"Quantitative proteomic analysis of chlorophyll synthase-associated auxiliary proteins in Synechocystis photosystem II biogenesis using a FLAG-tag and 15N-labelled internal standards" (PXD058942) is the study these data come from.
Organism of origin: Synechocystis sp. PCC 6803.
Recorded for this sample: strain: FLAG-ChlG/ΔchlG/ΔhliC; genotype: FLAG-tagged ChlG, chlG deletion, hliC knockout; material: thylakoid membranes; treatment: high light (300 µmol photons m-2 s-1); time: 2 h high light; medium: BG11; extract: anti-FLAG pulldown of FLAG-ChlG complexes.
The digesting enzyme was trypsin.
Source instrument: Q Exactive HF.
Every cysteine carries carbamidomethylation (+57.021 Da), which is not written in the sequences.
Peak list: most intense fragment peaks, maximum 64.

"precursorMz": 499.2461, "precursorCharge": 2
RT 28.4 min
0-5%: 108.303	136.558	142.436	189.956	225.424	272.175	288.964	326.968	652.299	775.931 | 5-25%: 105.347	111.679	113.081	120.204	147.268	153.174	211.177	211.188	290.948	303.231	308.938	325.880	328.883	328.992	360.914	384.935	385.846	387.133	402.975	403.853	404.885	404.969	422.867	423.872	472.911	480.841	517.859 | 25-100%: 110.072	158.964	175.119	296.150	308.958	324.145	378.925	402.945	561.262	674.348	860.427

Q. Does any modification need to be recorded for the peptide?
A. Nope.

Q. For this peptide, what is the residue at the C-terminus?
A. Arginine, symbol R.

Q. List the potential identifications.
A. {"HWIAEADR": "95%"}

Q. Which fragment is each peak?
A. imm H (110.072), y6 (674.348), y7 (860.427), a2 (296.150), b2 (324.145), y1 (175.119), y5 (561.262)

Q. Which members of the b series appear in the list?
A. b2.

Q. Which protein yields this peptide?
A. Probable small ribosomal subunit protein cS23 (slr0923, Q55385), residues 63 to 70.